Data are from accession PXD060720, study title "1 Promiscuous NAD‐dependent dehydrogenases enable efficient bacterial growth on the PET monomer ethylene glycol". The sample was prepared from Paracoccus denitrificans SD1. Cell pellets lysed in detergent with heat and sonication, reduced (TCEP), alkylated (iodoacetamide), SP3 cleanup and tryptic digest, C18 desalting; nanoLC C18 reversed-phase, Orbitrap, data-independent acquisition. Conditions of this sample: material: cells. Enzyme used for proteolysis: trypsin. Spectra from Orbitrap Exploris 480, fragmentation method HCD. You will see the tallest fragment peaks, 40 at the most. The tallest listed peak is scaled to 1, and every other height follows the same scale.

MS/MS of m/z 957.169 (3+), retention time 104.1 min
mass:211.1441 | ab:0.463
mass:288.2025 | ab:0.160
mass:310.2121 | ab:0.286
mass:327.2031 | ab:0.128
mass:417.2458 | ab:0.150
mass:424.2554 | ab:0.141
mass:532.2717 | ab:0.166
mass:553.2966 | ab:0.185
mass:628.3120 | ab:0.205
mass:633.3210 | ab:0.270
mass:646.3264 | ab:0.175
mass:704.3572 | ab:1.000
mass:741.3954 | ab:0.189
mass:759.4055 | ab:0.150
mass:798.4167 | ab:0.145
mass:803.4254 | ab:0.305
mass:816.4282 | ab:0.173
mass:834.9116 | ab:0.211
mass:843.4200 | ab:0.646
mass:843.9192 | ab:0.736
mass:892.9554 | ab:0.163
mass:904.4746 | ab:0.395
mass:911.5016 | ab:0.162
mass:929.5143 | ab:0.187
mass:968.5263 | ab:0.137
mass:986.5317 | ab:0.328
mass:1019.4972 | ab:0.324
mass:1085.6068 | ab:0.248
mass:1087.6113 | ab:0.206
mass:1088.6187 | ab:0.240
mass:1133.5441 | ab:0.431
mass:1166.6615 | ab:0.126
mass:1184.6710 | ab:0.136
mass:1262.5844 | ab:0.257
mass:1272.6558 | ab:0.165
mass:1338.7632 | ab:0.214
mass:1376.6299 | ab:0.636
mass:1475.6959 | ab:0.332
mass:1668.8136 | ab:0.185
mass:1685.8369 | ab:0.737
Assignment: ATMQTLLGLGVVPIVNENDTVATDEIR - 99%
Calculated mass: 2868.4903 Da
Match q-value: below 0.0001
Protein: Glutamate 5-kinase (proB, A1B9C7)
Protein positions: 125-151
Precursor neutral mass: 2868.485 Da
Stretches of unproven order: A1-L6, P13-I14, I26-R27
Peak identities: 288.2025 = y2 | 417.2458 = y3 | 532.2717 = y4 | 633.3210 = y5 | 704.3572 = y6 | 803.4254 = y7 | 904.4746 = y8 | 1019.4972 = y9 | 1133.5441 = y10 | 1262.5844 = y11 | 1376.6299 = y12 | 1475.6959 = y13 | 1685.8369 = y15 | 843.4200 = y15^2 | 892.9554 = y16^2 | 646.3264 = b6 | 759.4055 = b7 | 816.4282 = b8 | 929.5143 = b9 | 986.5317 = b10 | 1085.6068 = b11 | 1184.6710 = b12 | 1668.8136 = y15-NH3 | 834.9116 = y15-NH3^2 | 628.3120 = b6-H2O | 741.3954 = b7-H2O | 798.4167 = b8-H2O | 911.5016 = b9-H2O | 968.5263 = b10-H2O | 1166.6615 = b12-H2O | 211.1441 = internal PI | 310.2121 = internal VPI | 327.2031 = internal IVN | 424.2554 = internal PIVN | 553.2966 = internal PIVNE | 843.9192 = y15^2 M+1